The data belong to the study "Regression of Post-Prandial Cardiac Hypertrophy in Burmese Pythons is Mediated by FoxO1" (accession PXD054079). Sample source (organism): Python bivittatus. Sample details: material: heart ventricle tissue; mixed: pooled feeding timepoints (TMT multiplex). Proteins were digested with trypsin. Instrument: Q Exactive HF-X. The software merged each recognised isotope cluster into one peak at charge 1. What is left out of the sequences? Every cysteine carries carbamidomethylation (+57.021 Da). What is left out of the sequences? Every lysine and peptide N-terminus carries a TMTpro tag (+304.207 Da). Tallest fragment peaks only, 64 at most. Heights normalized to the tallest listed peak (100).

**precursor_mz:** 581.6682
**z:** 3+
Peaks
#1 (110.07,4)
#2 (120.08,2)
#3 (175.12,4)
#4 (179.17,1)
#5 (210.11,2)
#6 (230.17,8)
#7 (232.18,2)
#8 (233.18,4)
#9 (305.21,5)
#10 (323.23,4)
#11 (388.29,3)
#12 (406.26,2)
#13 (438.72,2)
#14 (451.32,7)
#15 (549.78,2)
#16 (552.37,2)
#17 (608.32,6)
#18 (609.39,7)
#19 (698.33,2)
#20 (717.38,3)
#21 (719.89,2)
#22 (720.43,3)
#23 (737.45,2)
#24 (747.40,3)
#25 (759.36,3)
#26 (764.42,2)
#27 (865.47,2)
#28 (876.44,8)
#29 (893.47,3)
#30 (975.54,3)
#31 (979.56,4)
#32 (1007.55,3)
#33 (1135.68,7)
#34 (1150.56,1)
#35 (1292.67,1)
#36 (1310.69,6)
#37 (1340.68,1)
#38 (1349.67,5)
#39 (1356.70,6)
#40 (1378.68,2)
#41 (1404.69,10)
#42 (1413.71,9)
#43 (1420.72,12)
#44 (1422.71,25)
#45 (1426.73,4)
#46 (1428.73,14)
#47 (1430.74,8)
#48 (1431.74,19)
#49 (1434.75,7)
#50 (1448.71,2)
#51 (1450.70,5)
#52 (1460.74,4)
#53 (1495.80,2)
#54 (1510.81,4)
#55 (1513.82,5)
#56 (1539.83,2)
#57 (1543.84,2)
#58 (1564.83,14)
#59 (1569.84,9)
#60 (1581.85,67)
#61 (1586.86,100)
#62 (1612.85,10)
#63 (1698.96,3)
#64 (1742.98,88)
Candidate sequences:
  TSDREIQGTK	0.90
Elemental formula: C61[13C]14H129N17[15N]4O25; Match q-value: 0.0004; Protein: Myotilin isoform X1 (MYOT, A0A9F2NW81); Neutral mass: 1741.983 Da
Labelled peaks:
305.21	whole tag
406.26	b1
438.72	b5-17^2+
451.32	y1
552.37	y2
608.32	b3
609.39	y3
720.43	y4-17
737.45	y4
747.40	b4-17
764.42	b4
865.47	a5
876.44	b5-17
893.47	b5
1135.68	y7
1292.67	b9
1742.98	p